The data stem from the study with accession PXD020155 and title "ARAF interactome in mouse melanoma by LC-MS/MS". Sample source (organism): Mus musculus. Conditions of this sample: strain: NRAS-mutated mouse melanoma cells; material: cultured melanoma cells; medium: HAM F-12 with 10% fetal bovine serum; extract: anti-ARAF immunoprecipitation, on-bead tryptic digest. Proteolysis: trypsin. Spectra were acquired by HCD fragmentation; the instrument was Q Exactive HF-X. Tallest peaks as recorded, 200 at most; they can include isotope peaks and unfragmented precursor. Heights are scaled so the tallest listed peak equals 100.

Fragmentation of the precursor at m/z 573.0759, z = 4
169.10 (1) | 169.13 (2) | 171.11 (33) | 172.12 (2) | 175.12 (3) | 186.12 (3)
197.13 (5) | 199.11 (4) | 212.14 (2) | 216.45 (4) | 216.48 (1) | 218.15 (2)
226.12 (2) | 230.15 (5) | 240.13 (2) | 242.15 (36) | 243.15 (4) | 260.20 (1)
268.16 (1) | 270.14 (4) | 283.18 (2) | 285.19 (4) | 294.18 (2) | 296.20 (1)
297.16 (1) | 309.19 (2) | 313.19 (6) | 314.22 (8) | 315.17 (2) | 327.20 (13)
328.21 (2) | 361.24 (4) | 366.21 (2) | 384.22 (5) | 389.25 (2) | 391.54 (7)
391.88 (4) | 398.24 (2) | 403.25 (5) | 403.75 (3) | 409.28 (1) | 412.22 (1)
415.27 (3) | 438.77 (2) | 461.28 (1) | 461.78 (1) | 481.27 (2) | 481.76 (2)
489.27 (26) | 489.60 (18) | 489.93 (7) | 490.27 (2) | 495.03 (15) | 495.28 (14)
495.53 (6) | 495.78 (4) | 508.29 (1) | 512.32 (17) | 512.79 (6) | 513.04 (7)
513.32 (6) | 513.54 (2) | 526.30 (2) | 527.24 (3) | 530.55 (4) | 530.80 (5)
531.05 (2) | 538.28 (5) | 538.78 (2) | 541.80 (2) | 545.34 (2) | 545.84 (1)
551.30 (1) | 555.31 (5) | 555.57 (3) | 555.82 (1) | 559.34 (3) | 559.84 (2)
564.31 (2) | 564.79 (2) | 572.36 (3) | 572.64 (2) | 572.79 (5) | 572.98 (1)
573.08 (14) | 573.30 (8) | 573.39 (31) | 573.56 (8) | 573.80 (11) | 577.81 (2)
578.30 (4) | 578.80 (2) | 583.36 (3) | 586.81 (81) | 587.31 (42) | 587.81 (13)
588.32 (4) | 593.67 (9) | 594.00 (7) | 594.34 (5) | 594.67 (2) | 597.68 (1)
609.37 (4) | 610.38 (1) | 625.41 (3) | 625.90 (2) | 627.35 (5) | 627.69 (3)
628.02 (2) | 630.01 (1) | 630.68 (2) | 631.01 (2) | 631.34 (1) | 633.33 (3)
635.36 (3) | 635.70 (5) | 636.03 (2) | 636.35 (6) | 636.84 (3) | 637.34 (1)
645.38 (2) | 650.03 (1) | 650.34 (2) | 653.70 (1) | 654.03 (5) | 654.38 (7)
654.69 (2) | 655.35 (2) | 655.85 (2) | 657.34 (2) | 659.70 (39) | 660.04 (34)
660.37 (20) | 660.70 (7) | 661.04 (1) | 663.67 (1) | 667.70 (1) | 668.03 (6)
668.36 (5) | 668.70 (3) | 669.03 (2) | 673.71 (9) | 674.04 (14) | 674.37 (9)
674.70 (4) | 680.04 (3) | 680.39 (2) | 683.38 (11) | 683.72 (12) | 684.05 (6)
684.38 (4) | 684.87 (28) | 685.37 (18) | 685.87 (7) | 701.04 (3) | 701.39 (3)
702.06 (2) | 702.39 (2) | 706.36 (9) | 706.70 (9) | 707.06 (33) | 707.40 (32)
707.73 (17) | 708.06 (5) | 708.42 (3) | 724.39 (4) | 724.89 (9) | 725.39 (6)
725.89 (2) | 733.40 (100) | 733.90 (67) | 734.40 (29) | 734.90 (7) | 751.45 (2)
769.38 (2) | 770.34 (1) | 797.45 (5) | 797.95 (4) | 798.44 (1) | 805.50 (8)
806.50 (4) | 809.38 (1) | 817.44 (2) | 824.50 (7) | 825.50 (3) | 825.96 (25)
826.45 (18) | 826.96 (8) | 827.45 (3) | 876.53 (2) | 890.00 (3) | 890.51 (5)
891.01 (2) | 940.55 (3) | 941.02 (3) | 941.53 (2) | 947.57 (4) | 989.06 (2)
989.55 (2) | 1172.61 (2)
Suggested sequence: AVAAPTKGKPPVPNSTVSARGQR [99%]
Monoisotopic mass: 2288.2713 Da; Explained intensity: 76%; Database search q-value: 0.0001; From protein: Treacle protein (Tcof1, O08784); Position in protein: 708-730; Species: Mus musculus; Residues whose order the peaks leave open: S15-Q22
What each peak is:
y14 2+ 733.40
y11 2+ 586.81
y14 2+ M+1 733.90
y11 2+ M+1 587.31
y19 3+ 659.70
b3 242.15
y19 3+ M+1 660.04
y21 3+ 707.06
b2 171.11
y21 3+ M+1 707.40
y14 2+ M+2 734.40
y13 2+ 684.87
y14 3+ 489.27
y16 2+ 825.96
y19 3+ M+2 660.37
y14 3+ M+1 489.60
y13 2+ M+1 685.37
y16 2+ M+1 826.45
y21 3+ M+2 707.73
internal PTKGK 512.32
p 4+ 573.08
internal PTK 327.20
y11 2+ M+2 587.81
y20 3+ M+1 683.72
y20 3+ 683.38
y14-NH3 2+ 724.89
y17 3+ 593.67
y16 2+ M+2 826.96
internal KGK 314.22
y14 3+ M+2 489.93
y11 3+ 391.54
b9 824.50
y20 4+ M+1 513.04
y17 3+ M+1 594.00
y13 2+ M+2 685.87
y19 3+ M+3 660.70
y14 2+ M+3 734.90
y12 2+ 636.35
y20 3+ M+2 684.05
y14-NH3 2+ M+1 725.39
y20 4+ 512.79
b4 313.19
internal PTKGK M+1 513.32
y17 2+ M+1 890.51
y15 2+ 797.45
internal PV 197.13
y10 2+ 538.28
y21 3+ M+3 708.06
y18 3+ 627.35
internal TK 230.15
y21 4+ M+1 530.80
y22 4+ 555.31
internal PTKG 384.22
y17 3+ M+2 594.34
y11-NH3 2+ 578.30
y15 2+ M+1 797.95
y21 4+ 530.55
internal PT 199.11
b3 M+1 243.15
internal PTKGKP 609.37
y11 2+ M+3 588.32
internal APT 270.14
y14-H2O 2+ 724.39
a4 285.19
y11 3+ M+1 391.88
y20 3+ M+3 684.38
internal KG 186.12
y22 4+ M+1 555.57
y17 2+ 890.00
y18 3+ M+1 627.69
b12 2+ 559.34
y1 175.12
b9 M+1 825.50
internal TKGK 415.27
y14 3+ M+3 490.27
internal PV-CO 169.13
b12 2+ M+1 559.84
y11-H2O 2+ 577.81
y10 2+ M+1 538.78
y14-NH3 2+ M+2 725.89
y9 2+ 481.27
internal PTK M+1 328.21
internal GKP 283.18
y6-NH3 657.34
y16-NH3 2+ 817.44
internal APTK 398.24
y17 2+ M+2 891.01
internal TK-H2O 212.14
internal PPV 294.18
b2 M+1 172.12
y11-NH3 2+ M+1 578.80
internal PTK-H2O 309.19
y11 1172.61
y18 3+ M+2 628.02
internal AAP 240.13
y21 4+ M+2 531.05
y19 2+ 989.06
y9 2+ M+1 481.76
y17 3+ M+3 594.67
internal PTKGKP M+1 610.38
y22 4+ M+2 555.82
b10 2+ M+1 461.78
internal AP 169.10
b10 2+ 461.28
y15 2+ M+2 798.44